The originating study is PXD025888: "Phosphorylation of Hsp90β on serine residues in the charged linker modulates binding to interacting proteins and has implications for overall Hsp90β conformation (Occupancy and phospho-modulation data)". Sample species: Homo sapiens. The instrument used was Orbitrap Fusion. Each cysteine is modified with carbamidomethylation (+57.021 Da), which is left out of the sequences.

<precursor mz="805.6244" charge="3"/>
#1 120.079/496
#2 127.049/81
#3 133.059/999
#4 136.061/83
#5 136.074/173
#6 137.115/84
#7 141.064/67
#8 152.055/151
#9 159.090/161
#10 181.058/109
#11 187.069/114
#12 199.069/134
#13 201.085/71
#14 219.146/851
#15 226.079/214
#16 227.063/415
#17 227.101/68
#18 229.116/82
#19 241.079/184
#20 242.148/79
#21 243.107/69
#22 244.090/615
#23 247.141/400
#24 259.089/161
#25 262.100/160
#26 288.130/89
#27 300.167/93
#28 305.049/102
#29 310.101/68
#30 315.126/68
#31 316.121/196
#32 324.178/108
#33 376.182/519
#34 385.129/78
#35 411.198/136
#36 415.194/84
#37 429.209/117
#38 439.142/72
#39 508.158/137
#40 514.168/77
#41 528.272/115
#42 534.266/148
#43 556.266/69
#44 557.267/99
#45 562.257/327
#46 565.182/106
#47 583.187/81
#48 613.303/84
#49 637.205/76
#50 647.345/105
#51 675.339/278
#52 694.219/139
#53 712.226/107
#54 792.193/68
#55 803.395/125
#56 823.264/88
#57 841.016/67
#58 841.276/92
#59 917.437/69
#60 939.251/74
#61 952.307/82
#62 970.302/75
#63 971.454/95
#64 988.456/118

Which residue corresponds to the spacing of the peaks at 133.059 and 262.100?
The gap amounts to 129.041; the matching residue is glutamate (E) at residue mass 129.043.

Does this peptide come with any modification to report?
Yes. What should be reported: phosphorylation on S12 and phosphorylation on S14.

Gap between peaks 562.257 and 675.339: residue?
Delta = 113.082; match: leucine or isoleucine (L/I) (residue mass 113.084).

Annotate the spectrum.
- y1 +N, 133.059
- y2 +E, 262.100
- b2 +FV, 247.141
- b3 +E, 376.182
- b4 +W, 562.257
- b5 +L, 675.339
- b6 +Q, 803.395
- b7 +N, 917.437
- y2-18, 244.090
- b8-17, 971.454
- a2, 219.146
- a4, 534.266
- a5, 647.345
- internal EG, 187.069
- internal AE, 201.085
- internal VE, 229.116
- internal EE-18, 241.079
- internal LQ, 242.148
- internal QN, 243.107
- internal EE, 259.089
- internal EW-28, 288.130
- internal WL, 300.167
- internal NAE, 315.126
- internal EW, 316.121
- internal EWL-18, 411.198
- internal VEW, 415.194
- internal EWL, 429.209
- internal VEWL, 528.272
- internal EWLQ, 557.267
- Imm-F, 120.079
- Imm-W, 159.090

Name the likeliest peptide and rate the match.
FVEWLQNAEEES[+79.9663]ES[+79.9663]EGEEN, probability 99%

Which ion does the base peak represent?
Peak m/z 133.059 -> y1: the last residue (N), charge 1+.